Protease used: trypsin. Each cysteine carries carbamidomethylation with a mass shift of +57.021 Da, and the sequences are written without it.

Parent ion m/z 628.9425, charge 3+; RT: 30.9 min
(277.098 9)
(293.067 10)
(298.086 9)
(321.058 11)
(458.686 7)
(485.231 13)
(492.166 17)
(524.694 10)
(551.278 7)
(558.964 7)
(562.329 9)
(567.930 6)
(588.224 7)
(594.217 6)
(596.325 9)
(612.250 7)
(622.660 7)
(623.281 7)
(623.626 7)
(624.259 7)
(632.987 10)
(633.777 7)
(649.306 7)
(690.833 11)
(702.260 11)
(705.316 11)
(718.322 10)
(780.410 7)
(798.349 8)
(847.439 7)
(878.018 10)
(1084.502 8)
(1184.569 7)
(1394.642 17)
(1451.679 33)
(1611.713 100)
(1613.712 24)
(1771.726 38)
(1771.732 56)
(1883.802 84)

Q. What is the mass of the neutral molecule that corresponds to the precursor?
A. Subtract 1.00728 from the m/z and multiply the result by 3: 1883.806 Da.

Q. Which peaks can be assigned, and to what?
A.
562.329  y(4)
485.231  y(7)²⁺
1084.502  y(8)
649.306  y(10)²⁺
1394.642  y(11)
1451.679  y(12)
1611.713  y(13)
1771.732  y(14)
588.224  b(5)
702.260  b(6)
623.281  parent-NH3³⁺
594.217  int(DYEW)

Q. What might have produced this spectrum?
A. ICCGPNVDDYEWTKK - confident

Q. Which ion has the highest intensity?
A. The peak at m/z 1611.713 is assigned to y(13), which represents the last 13 residues (CGPNVDDYEWTKK), charge 1+.

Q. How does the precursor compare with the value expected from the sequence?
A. Calc. m/z 628.9467, error -6.7 ppm.

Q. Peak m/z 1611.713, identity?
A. What appears at m/z 1611.713 is y(13), namely the last 13 residues (CGPNVDDYEWTKK), charge 1+.

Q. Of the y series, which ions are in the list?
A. y4, y7, y8, y10, y11, y12, y13 and y14.